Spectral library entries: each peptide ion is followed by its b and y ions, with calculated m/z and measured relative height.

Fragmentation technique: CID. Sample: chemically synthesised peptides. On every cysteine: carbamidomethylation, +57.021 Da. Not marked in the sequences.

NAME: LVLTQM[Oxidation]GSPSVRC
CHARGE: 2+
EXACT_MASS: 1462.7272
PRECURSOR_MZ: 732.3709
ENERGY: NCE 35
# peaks
213.160 / 2 [b2]; 326.244 / 2 [b3]; 335.150 / 27 [y2];
381.682 / 2 [y7++]; 427.292 / 3 [b4]; 434.218 / 4 [y3];
519.229 / 5 [y9++]; 521.250 / 3 [y4]; 555.350 / 5 [b5];
569.753 / 16 [y10++]; 618.303 / 100 [y5]; 626.295 / 37 [y11++];
643.350 / 20 [b12++]; 675.829 / 3 [y12++]; 702.385 / 15 [b6];
705.335 / 7 [y6]; 759.407 / 1 [b7]; 762.356 / 25 [y7];
846.439 / 20 [b8]; 909.392 / 22 [y8]; 943.492 / 3 [b9];
1030.524 / 3 [b10]; 1037.450 / 11 [y9]; 1129.592 / 7 [b11];
1138.498 / 16 [y10]; 1251.582 / 5 [y11]; 1285.693 / 2 [b12]

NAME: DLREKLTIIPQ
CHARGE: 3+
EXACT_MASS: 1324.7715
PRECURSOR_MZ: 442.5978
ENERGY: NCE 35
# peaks
147.076 / 3 [y1]; 244.129 / 27 [y2]; 357.213 / 2 [y3];
385.219 / 1 [b3]; 428.748 / 3 [b7++]; 485.290 / 5 [b8++];
541.832 / 100 [b9++]; 590.358 / 6 [b10++]; 755.441 / 1 [b6]

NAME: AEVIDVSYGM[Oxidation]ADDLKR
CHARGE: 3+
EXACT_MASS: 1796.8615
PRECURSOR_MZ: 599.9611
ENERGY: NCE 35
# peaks
201.087 / 8 [b2]; 300.155 / 7 [b3]; 413.239 / 3 [b4];
461.227 / 1 [y8++]; 528.266 / 2 [b5]; 542.758 / 2 [y9++];
586.274 / 10 [y10++]; 627.335 / 1 [b6]; 635.808 / 7 [y11++];
693.322 / 33 [y12++]; 749.864 / 35 [y13++]; 799.398 / 100 [y14++];
864.424 / 2 [y7]

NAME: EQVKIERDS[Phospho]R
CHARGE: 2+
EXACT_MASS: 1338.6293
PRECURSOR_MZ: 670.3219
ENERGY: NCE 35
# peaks
258.108 / 3 [b2]; 342.117 / 65 [y2]; 357.177 / 2 [b3];
457.144 / 3 [y3]; 485.272 / 1 [b4]; 492.237 / 9 [y7++];
499.767 / 1 [b8++]; 541.771 / 15 [y8++]; 583.266 / 9 [b9++];
598.356 / 14 [b5]; 605.801 / 15 [y9++]; 727.398 / 9 [b6];
742.288 / 9 [y5]; 855.372 / 16 [y6]; 883.500 / 12 [b7];
983.467 / 7 [y7]; 998.527 / 100 [b8]; 1082.535 / 1 [y8];
1165.525 / 10 [b9]

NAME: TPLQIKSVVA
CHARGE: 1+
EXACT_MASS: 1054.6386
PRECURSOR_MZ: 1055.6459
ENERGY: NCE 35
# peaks
440.250 / 8 [b4]; 503.319 / 5 [y5]; 553.334 / 19 [b5];
616.403 / 4 [y6]; 681.429 / 10 [b6]; 744.461 / 2 [y7];
768.461 / 15 [b7]; 857.545 / 3 [y8]; 867.530 / 72 [b8];
966.598 / 100 [b9]

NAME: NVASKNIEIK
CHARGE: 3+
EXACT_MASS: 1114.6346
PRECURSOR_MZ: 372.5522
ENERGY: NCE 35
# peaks
147.113 / 21 [y1]; 214.119 / 1 [b2]; 250.645 / 14 [b5++];
251.665 / 13 [y4++]; 260.197 / 60 [y2]; 285.156 / 8 [b3];
307.666 / 13 [b6++]; 308.687 / 7 [y5++]; 364.208 / 32 [b7++];
372.188 / 2 [b4]; 389.239 / 100 [y3]; 416.250 / 6 [y7++];
428.730 / 29 [b8++]; 451.769 / 5 [y8++]; 485.272 / 6 [b9++];
500.283 / 31 [b5]; 501.303 / 98 [y9++]; 502.324 / 43 [y4];
614.326 / 9 [b6]; 616.366 / 22 [y5]; 727.410 / 2 [b7];
856.452 / 2 [b8]

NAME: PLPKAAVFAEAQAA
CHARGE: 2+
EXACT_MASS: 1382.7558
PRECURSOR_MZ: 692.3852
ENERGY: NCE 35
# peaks
211.144 / 3 [b2]; 289.151 / 4 [y3]; 339.221 / 1 [b7++];
360.188 / 4 [y4]; 412.755 / 1 [b8++]; 436.292 / 2 [b4];
448.274 / 2 [b9++]; 489.230 / 6 [y5]; 507.329 / 8 [b5];
512.795 / 18 [b10++]; 538.790 / 3 [y11++]; 548.313 / 21 [b11++];
560.267 / 9 [y6]; 578.366 / 12 [b6]; 587.317 / 58 [y12++];
612.343 / 83 [b12++]; 643.859 / 7 [y13++]; 647.861 / 100 [b13++];
677.434 / 27 [b7]; 707.336 / 9 [y7]; 806.404 / 5 [y8];
824.503 / 15 [b8]; 877.441 / 1 [y9]; 895.540 / 16 [b9];
948.479 / 2 [y10]; 1024.583 / 17 [b10]; 1076.573 / 1 [y11];
1095.620 / 15 [b11]; 1173.626 / 11 [y12]; 1223.678 / 2 [b12]

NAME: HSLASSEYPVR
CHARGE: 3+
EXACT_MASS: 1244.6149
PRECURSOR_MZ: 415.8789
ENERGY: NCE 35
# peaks
137.597 / 2 [y2++]; 175.119 / 4 [y1]; 186.124 / 17 [y3++];
225.098 / 1 [b2]; 267.655 / 36 [y4++]; 274.187 / 8 [y2];
292.145 / 3 [b6++]; 332.177 / 7 [y5++]; 356.667 / 27 [b7++];
371.240 / 100 [y3]; 375.693 / 14 [y6++]; 409.219 / 2 [b4];
438.198 / 49 [b8++]; 486.725 / 2 [b9++]; 496.251 / 18 [b5];
534.303 / 76 [y4]; 536.259 / 6 [b10++]; 583.283 / 12 [b6];
663.346 / 9 [y5]; 712.326 / 58 [b7]; 875.389 / 5 [b8]

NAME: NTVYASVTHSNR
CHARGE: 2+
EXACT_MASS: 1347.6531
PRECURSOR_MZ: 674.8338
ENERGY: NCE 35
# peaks
216.098 / 9 [b2]; 289.162 / 3 [y2]; 315.166 / 18 [b3];
357.188 / 1 [y6++]; 376.194 / 15 [y3]; 400.704 / 3 [y7++];
436.223 / 4 [y8++]; 478.230 / 10 [b4]; 487.241 / 3 [b9++];
513.253 / 25 [y4]; 517.754 / 25 [y9++]; 530.757 / 3 [b10++];
549.267 / 8 [b5]; 567.289 / 50 [y10++]; 587.778 / 3 [b11++];
614.300 / 86 [y5]; 617.812 / 14 [y11++]; 636.299 / 9 [b6];
713.369 / 39 [y6]; 735.367 / 6 [b7]; 800.401 / 77 [y7];
836.415 / 4 [b8]; 871.438 / 63 [y8]; 973.474 / 9 [b9];
1034.501 / 100 [y9]; 1060.506 / 5 [b10]; 1133.570 / 18 [y10];
1174.549 / 4 [b11]